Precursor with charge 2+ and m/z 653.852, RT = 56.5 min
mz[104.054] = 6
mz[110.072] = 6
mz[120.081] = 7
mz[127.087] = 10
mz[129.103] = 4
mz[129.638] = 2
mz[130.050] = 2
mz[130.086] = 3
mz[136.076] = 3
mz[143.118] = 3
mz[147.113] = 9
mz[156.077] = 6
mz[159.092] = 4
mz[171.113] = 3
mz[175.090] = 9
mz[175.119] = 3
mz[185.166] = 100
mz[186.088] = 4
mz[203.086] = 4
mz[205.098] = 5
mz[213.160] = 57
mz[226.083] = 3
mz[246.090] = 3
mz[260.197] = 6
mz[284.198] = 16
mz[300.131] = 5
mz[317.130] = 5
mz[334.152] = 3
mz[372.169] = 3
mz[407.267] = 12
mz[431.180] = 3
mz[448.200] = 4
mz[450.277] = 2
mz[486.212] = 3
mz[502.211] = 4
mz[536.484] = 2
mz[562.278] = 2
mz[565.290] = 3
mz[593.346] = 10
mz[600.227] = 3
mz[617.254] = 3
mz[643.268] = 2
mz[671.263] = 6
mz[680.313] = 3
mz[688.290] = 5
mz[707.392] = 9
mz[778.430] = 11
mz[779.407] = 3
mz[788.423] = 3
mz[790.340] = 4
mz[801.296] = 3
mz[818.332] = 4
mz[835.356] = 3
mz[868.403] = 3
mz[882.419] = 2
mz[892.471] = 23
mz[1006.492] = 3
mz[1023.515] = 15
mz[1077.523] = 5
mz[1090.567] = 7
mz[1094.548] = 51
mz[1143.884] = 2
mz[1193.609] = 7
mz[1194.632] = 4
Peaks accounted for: y1 at 147.113, y2 at 260.197, y3 at 407.267, y4 at 593.346, y5 at 707.392, y6 at 778.430, y7 at 892.471, y8 at 1023.515, y9 at 1094.548, y10 at 1193.609, b2 at 213.160, b3 at 284.198, y1-H2O at 129.103, y1-NH3 at 130.086, y8-NH3 at 1006.492, y9-NH3 at 1077.523, a2 at 185.166, int. VA-CO at 143.118, int. VA at 171.113, int. AM-CO at 175.090, int. NA at 186.088, int. AM at 203.086, int. MN at 246.090, int. NAN at 300.131, int. AMN at 317.130, int. ANW at 372.169, int. NWF at 448.200, int. NANW at 486.212, imm(M) at 104.054, imm(F) at 120.081, imm(W) at 159.092
Candidates:
#1 IVAMNANWFLK | 99%
Calculated mass: 1305.6904 Da
Intensity explained: 77%
Bonds covered: 10 of 10
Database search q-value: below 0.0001
Protein match: rRNA 2'-O-methyltransferase fibrillarin (FUG_LOCUS512013, A0A2H3HP16)
Taxon: Gibberella zeae
Observed mass: 1305.689 Da
Order not fixed by the main ion series: none

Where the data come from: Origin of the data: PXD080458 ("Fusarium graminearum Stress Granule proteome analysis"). The analysed material came from Fusarium graminearum. Experimental condition: extract: stress granule-enriched fraction. Cleaved with trypsin. Run on Q Exactive.